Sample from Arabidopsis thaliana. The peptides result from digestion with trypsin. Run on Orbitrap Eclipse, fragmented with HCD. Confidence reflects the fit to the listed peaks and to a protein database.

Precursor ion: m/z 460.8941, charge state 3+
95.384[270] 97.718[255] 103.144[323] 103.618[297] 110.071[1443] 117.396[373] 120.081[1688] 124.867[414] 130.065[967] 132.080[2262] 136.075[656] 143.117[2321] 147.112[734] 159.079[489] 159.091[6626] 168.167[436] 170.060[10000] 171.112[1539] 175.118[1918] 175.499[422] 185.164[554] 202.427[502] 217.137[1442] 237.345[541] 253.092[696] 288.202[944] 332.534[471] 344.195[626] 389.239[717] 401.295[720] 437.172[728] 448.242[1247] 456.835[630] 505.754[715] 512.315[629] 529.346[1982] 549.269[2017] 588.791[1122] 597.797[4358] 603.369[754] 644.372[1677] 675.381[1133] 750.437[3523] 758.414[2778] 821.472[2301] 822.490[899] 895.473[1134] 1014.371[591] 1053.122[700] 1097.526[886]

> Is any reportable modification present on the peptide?
Modifications to report: none.

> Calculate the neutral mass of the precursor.
The m/z less the proton mass (1.00728), all multiplied by 3, is 1379.660 Da.

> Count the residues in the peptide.
It has 11 residues.

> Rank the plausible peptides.
WPSDHNDQLLR - 0.99

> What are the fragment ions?
159.091 imm. W | 597.797 y10²⁺ | 758.414 y6 | 549.269 y9²⁺ | 529.346 y4 | 175.118 y1 | 644.372 y5 | 110.071 imm. H | 448.242 y7²⁺ | 895.473 y7 | 588.791 y10-H2O²⁺ | 288.202 y2 | 1097.526 y9 | 505.754 y8²⁺ | 253.092 internal-DH | 512.315 y4-NH3